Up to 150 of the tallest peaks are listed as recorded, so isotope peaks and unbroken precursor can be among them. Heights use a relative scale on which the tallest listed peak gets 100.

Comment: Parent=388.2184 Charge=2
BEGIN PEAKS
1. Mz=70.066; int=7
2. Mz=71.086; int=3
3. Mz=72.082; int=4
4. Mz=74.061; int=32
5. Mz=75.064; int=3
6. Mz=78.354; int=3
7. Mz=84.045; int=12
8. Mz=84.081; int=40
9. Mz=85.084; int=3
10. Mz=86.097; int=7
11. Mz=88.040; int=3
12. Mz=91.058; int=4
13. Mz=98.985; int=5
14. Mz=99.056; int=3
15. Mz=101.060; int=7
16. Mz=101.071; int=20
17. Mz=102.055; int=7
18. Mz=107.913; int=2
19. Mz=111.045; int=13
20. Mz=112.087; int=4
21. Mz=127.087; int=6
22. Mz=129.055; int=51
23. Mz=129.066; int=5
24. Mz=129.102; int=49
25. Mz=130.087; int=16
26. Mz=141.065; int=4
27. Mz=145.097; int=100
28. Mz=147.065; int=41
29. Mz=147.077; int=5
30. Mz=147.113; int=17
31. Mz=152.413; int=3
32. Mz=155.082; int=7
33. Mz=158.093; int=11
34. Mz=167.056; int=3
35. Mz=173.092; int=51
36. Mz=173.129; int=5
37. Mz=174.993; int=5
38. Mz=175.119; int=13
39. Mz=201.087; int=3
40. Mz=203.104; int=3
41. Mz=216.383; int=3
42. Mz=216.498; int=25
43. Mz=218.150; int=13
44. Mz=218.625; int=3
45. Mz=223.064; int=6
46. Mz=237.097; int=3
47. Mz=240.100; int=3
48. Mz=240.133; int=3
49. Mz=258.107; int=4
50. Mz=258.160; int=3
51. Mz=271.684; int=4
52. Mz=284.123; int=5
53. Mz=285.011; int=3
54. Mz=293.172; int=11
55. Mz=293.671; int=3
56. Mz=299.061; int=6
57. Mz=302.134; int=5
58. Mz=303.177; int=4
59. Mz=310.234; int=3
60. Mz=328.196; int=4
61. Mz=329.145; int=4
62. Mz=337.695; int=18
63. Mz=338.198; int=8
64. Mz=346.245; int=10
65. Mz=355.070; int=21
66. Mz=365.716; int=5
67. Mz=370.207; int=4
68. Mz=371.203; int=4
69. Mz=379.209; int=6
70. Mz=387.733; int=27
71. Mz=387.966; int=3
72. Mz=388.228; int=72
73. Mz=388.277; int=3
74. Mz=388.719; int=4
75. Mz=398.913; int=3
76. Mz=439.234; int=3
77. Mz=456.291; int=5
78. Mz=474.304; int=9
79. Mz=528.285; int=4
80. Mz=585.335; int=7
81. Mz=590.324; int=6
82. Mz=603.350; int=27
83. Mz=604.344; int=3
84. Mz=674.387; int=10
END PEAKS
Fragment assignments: 74.06 a1, 75.06 a1 M+1, 84.05 E-18 immonium, 84.08 K-17 immonium, 85.08 K-17 immonium M+1, 101.07 Q immonium, 102.06 E immonium, 129.10 y1-18, 130.09 y1-17, 145.10 a2, 147.11 y1, 155.08 b2-18, 173.09 b2, 201.09 internal AE, 218.15 y2, 240.10 internal EQ-18, 258.11 internal EQ, 284.12 b3-18, 293.17 y5-18^2+, 293.67 y5-18^2+ M+1, 302.13 b3, 328.20 internal QKA, 329.15 internal AEQ, 337.70 y6^2+, 338.20 y6^2+ M+1, 346.25 y3, 456.29 y4-18, 474.30 y4, 585.34 y5-18, 603.35 y5, 674.39 y6
Putative peptide: TAEQKAK
Conf.: 99%
Molecular formula: C32H58N10O12; Calculated monoisotopic mass: 774.4236 Da; Error: -1.7 ppm; Intensity explained: 53%; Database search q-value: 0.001; Termini: one end was not made by the enzyme; Order taken from the database: none

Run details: Derived from Mus musculus. Conditions of this sample: strain: NRAS-mutated mouse melanoma cells; material: cultured melanoma cells; medium: HAM F-12 with 10% fetal bovine serum; extract: anti-ARAF immunoprecipitation, on-bead tryptic digest. Digest: trypsin. For these measurements the instrument was Q Exactive HF-X and fragmentation was done by HCD.